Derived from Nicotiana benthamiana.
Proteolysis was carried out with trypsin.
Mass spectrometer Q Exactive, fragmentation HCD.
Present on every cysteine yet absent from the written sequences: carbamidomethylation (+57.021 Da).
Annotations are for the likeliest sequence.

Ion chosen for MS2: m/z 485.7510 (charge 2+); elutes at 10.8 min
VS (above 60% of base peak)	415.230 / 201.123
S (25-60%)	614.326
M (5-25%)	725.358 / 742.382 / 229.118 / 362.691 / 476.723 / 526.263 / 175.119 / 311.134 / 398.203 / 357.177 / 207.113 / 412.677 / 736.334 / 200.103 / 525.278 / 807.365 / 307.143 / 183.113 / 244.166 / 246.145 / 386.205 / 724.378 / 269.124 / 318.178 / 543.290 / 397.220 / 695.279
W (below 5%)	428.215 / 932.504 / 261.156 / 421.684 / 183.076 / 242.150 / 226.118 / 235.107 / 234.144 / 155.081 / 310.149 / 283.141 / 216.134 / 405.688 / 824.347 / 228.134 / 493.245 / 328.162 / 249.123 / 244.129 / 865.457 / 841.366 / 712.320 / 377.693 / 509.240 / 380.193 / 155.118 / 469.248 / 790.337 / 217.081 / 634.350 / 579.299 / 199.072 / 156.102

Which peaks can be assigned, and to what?
261.16 y2 | 318.18 y3 | 415.23 y4 | 543.29 y5 | 614.33 y6 | 742.38 y7 | 229.12 b2 | 357.18 b3 | 428.22 b4 | 244.13 y2-NH3 | 397.22 y4-H2O | 398.20 y4-NH3 | 526.26 y5-NH3 | 725.36 y7-NH3 | 807.37 b8-NH3 | 201.12 a2 | 155.08 int(PG) | 200.10 int(QA) | 226.12 int(QP) | 242.15 int(LQ) | 269.12 int(PGN) | 283.14 int(QPG) | 328.16 int(QAQ)

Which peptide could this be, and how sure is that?
1. DLQAQPGNK - confident